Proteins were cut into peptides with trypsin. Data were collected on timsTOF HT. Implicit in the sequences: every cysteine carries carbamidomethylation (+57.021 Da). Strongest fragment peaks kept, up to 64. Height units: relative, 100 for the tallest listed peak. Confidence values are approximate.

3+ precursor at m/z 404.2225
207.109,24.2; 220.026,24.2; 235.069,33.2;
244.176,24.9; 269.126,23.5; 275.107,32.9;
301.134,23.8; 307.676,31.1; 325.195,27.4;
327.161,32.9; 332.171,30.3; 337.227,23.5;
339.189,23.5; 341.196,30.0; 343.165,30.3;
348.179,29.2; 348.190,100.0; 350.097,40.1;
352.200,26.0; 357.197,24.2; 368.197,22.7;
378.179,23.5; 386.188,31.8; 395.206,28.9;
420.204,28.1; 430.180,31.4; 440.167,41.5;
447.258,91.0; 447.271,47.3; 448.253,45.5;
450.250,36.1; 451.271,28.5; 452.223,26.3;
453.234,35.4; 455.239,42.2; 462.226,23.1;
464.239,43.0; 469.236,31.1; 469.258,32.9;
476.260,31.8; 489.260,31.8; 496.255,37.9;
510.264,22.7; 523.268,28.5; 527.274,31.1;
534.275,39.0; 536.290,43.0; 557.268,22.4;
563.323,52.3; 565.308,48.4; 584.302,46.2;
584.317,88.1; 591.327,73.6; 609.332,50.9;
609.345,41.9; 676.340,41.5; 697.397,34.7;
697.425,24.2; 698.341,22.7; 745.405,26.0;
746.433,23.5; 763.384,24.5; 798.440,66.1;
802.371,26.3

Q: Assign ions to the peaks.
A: [(348.19, "y(3)+"), (447.26, "y(4)+"), (584.32, "y(5)+"), (697.40, "y(6)+"), (798.44, "y(7)+"), (489.26, "b(9)++"), (455.24, "y(8)-NH3++"), (395.21, "b(4)-H2O+"), (496.26, "b(5)-H2O+"), (609.33, "b(6)-H2O+"), (352.20, "int. TIH")]

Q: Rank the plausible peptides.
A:
* QVGQTIHVNSK - very high

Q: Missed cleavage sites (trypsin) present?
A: Zero missed sites.

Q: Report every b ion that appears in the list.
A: b9.